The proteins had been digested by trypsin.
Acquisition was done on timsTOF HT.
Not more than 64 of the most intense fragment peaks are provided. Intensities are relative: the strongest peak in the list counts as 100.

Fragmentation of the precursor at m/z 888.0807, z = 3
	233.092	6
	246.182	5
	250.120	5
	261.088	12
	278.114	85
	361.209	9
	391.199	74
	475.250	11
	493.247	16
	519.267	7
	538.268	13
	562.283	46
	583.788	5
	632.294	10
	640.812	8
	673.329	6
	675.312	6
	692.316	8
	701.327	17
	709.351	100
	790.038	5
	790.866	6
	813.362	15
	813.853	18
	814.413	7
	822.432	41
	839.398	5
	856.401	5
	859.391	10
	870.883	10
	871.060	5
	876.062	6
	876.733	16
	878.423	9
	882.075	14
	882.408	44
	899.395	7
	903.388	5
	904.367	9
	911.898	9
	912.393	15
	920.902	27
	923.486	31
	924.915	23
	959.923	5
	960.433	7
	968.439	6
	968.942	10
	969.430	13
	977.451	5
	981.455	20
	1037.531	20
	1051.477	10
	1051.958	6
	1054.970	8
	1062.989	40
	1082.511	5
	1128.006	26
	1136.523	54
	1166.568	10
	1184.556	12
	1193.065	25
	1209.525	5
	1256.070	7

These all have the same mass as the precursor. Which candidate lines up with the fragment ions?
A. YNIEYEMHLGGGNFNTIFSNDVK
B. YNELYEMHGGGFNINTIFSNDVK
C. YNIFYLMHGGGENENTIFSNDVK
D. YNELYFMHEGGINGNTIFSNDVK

Answer: C
Count of matched b and y ions: 16 for A, 14 for B, 28 for C and 14 for D.

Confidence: 99%
Ions assigned: y2 = 246.182 | y3 = 361.209 | y4 = 475.250 | y5 = 562.283 | y6 = 709.351 | y7 = 822.432 | y8 = 923.486 | y9 = 1037.531 | y9^2 = 519.267 | y10 = 1166.568 | y10^2 = 583.788 | y11^2 = 640.812 | y15^2 = 790.866 | y16^2 = 859.391 | y17^2 = 924.915 | y18^2 = 981.455 | y19^2 = 1062.989 | y20^2 = 1136.523 | y21^2 = 1193.065 | b2 = 278.114 | b3 = 391.199 | b4 = 538.268 | b5 = 701.327 | b6 = 814.413 | b8 = 1082.511 | b14^2 = 813.362 | b16^2 = 920.902 | b17^2 = 977.451 | y6-NH3 = 692.316 | y11-NH3^2 = 632.294 | y20-NH3^2 = 1128.006 | y21-NH3^2 = 1184.556 | b2-NH3 = 261.088 | b16-H2O^2 = 911.898 | b16-NH3^2 = 912.393 | b17-H2O^2 = 968.439 | b17-NH3^2 = 968.942 | a2 = 250.120 | parent-H2O^3 = 882.075 | parent-NH3^3 = 882.408